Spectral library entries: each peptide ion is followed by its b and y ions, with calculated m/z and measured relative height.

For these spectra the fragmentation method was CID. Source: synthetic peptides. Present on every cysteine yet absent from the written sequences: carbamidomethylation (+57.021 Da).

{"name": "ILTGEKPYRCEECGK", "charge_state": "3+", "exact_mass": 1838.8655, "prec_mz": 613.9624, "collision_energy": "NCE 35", "data": [[204.134,1,"y2"],[227.175,3,"b2"],[247.107,1,"y4++"],[328.223,1,"b3"],[364.165,2,"y3"],[370.221,1,"b7++"],[385.245,1,"b4"],[451.753,1,"b8++"],[469.695,1,"y7++"],[493.208,1,"y4"],[514.287,1,"b5"],[529.803,1,"b9++"],[551.226,1,"y8++"],[599.753,6,"y9++"],[622.250,1,"y5"],[642.382,1,"b6"],[663.800,7,"y10++"],[674.340,1,"b11++"],[728.321,3,"y11++"],[738.861,2,"b12++"],[756.832,16,"y12++"],[782.281,1,"y6"],[807.356,100,"y13++"],[818.877,1,"b13++"],[847.387,2,"b14++"],[863.898,10,"y14++"],[902.498,1,"b8"],[938.382,1,"y7"],[1058.599,1,"b9"],[1101.445,1,"y8"],[1198.498,1,"y9"]]}

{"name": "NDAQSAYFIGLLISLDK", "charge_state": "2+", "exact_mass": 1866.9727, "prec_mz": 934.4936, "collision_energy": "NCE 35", "data": [[301.114,13,"b3"],[375.224,12,"y3"],[429.173,8,"b4"],[462.256,41,"y4"],[486.310,4,"y9++"],[516.205,5,"b5"],[575.340,35,"y5"],[587.242,16,"b6"],[641.376,7,"y11++"],[688.424,46,"y6"],[720.411,8,"y13++"],[750.305,33,"b7"],[784.440,22,"y14++"],[801.508,30,"y7"],[858.529,100,"y8"],[877.472,18,"y16++"],[897.374,39,"b8"],[971.614,29,"y9"],[1010.458,39,"b9"],[1067.479,11,"b10"],[1118.682,78,"y10"],[1180.563,30,"b11"],[1281.745,55,"y11"],[1293.647,23,"b12"],[1352.782,24,"y12"],[1406.731,30,"b13"],[1439.814,32,"y13"],[1493.763,16,"b14"],[1567.873,4,"y14"]]}

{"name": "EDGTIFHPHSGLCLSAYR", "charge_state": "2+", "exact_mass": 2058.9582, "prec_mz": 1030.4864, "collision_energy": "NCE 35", "data": [[302.098,1,"b3"],[338.182,1,"y2"],[403.146,1,"b4"],[409.219,1,"y3"],[496.251,2,"y4"],[513.755,1,"y9++"],[516.230,1,"b5"],[561.254,1,"b10++"],[582.285,2,"y10++"],[589.765,1,"b11++"],[609.336,3,"y5"],[630.811,2,"y11++"],[646.307,1,"b12++"],[663.298,1,"b6"],[699.341,5,"y12++"],[769.366,4,"y6"],[800.357,19,"b7"],[826.380,4,"b15++"],[829.417,3,"y14++"],[879.941,1,"y15++"],[882.450,1,"y7"],[897.410,2,"b8"],[908.452,58,"y16++"],[939.472,8,"y8"],[943.431,11,"b17++"],[965.965,7,"y17++"],[1026.504,1,"y9"],[1034.469,1,"b9"],[1121.501,1,"b10"],[1163.563,7,"y10"],[1178.522,1,"b11"],[1260.615,100,"y11"],[1291.607,2,"b12"],[1397.674,14,"y12"],[1451.637,1,"b13"],[1544.743,5,"y13"],[1564.721,3,"b14"],[1651.753,1,"b15"],[1722.790,1,"b16"],[1885.854,2,"b17"]]}

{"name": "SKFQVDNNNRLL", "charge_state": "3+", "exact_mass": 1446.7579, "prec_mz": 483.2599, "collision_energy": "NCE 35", "data": [[182.105,1,"b3++"],[201.147,6,"y3++"],[216.134,14,"b2"],[245.186,5,"y2"],[246.134,2,"b4++"],[258.169,2,"y4++"],[295.668,4,"b5++"],[315.190,6,"y5++"],[353.182,7,"b6++"],[363.203,4,"b3"],[372.212,10,"y6++"],[401.287,17,"y3"],[410.203,11,"b7++"],[429.725,58,"y7++"],[491.261,8,"b4"],[515.330,15,"y4"],[524.246,4,"b9++"],[590.330,27,"b5"],[602.297,21,"b10++"],[616.823,45,"y10++"],[629.373,14,"y5"],[658.839,100,"b11++"],[680.870,1,"y11++"],[705.357,7,"b6"],[743.416,2,"y6"],[819.400,3,"b7"],[858.443,5,"y7"],[933.442,1,"b8"],[957.511,1,"y8"]]}

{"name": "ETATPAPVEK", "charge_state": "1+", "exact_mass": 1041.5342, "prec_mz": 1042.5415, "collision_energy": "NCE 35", "data": [[302.135,1,"b3"],[375.224,2,"y3"],[403.182,1,"b4"],[472.277,94,"y4"],[500.235,1,"b5"],[543.314,6,"y5"],[571.272,3,"b6"],[640.366,100,"y6"],[668.325,1,"b7"],[741.414,16,"y7"],[767.393,6,"b8"],[812.451,11,"y8"],[896.436,8,"b9"],[913.499,11,"y9"]]}